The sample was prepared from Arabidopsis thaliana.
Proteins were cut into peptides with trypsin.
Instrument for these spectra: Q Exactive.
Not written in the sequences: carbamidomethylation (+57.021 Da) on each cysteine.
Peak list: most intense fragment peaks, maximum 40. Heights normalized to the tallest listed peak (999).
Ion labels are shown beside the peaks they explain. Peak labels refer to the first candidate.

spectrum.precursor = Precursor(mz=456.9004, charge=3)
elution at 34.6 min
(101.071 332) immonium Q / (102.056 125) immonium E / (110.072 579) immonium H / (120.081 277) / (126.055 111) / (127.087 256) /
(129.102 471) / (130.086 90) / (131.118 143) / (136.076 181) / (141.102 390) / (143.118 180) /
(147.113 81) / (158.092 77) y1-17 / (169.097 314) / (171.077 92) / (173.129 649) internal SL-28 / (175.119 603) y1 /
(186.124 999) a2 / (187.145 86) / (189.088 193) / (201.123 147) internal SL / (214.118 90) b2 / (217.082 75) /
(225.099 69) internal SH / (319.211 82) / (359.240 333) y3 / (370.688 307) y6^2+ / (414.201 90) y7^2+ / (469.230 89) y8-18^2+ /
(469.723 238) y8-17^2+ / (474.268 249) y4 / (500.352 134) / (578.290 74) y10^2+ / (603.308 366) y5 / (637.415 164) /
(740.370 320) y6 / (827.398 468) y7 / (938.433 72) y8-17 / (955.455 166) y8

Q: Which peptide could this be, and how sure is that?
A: NVSLQSHEDLAR, probability 99%

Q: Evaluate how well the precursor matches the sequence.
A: The calculated m/z is 456.9004, so the error is 0.0 ppm.

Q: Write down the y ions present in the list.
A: y1, y3, y4, y5, y6, y7, y8 and y10.

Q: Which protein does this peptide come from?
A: Protein FREE1 (FREE1, Q9ASS2), residues 528 to 539; it is shared, with other genes numbering 3.

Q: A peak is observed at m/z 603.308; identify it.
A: Assignment for m/z 603.308: y5, i.e. the last 5 residues (EDLAR), charge 1+.